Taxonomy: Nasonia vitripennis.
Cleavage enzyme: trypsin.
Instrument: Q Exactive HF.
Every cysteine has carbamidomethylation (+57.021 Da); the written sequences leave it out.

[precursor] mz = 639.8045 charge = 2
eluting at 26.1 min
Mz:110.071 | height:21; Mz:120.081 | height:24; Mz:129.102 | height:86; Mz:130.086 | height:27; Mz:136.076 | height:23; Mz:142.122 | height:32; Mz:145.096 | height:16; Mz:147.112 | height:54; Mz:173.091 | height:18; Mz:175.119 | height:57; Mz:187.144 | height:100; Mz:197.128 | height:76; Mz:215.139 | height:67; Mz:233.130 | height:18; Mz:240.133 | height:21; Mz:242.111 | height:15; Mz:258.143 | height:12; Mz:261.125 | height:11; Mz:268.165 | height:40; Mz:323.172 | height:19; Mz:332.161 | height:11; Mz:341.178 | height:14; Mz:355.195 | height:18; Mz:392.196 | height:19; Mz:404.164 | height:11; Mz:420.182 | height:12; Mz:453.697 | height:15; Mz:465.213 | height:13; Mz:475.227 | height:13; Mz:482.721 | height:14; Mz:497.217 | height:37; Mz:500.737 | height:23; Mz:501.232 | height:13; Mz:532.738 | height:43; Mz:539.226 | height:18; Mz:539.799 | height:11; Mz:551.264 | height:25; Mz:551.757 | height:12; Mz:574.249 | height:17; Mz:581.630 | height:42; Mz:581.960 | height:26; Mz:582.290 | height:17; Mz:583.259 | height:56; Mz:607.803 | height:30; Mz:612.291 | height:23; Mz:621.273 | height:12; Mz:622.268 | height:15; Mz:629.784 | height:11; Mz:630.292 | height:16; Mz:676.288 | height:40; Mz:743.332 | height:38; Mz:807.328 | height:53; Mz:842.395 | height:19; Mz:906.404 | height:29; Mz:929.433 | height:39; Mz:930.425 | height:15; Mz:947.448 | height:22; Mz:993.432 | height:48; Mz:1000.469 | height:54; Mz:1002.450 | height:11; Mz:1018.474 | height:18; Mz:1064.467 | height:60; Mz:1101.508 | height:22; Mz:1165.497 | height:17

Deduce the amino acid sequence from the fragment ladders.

Precursor m/z 639.8045, charge 2+, neutral mass 1277.594 Da.

We read the y series from the C-terminus, starting from water plus a proton (19.018):
y1 147.112: +128.094 = K
y ion 392.196: +245.084 = a gap, perhaps M + N
y ion 539.226: +147.030 = M(+15.99)
y ion 676.288: +137.062 = H
y ion 807.328: +131.040 = M
y ion 906.404: +99.076 = V
y ion 993.432: +87.028 = S
y ion 1064.467: +71.035 = A
y ion 1165.497: +101.030 = T
End of the y ladder to MH+: 113.10 = L/I

What the steps support is LTASVMHM[Oxidation][245.084]K; they leave the rest open. Each L may be isoleucine.

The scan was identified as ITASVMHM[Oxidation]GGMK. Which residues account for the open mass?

- GGM: calculated 245.083, observed 245.084
The peptide's calculated mass is 1277.593 Da.

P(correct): 0.98
Peak annotations: {"a2": 187.14, "y1-H2O": 129.10, "b2-H2O": 197.13, "b2": 215.14, "y10": 1064.47, "y11 2+": 583.26, "y10-CH4SO": 1000.47, "y1": 147.11, "y7": 807.33, "y9": 993.43, "y10 2+": 532.74, "b3-H2O": 268.17, "y6": 676.29, "y9-CH4SO": 929.43, "y7-CH4SO": 743.33, "y9 2+": 497.22, "parent-CH4SO 2+": 607.80, "y8": 906.40, "y1-NH3": 130.09, "y11-CH4SO 2+": 551.26, "y10-CH4SO 2+": 500.74, "y6-CH4SO": 612.29, "y11-CH4SO": 1101.51, "int(ASV-H2O)": 240.13, "imm H": 110.07, "y8-CH4SO": 842.40, "y4": 392.20, "b4-H2O": 355.20, "int(TA)": 173.09, "y5": 539.23, "y11": 1165.50, "y11-H2O 2+": 574.25, "int(TA-CO)": 145.10, "y8 2+": 453.70, "b10 2+": 501.23, "int(ASV)": 258.14, "y2-NH3": 261.13, "y7 2+": 404.16}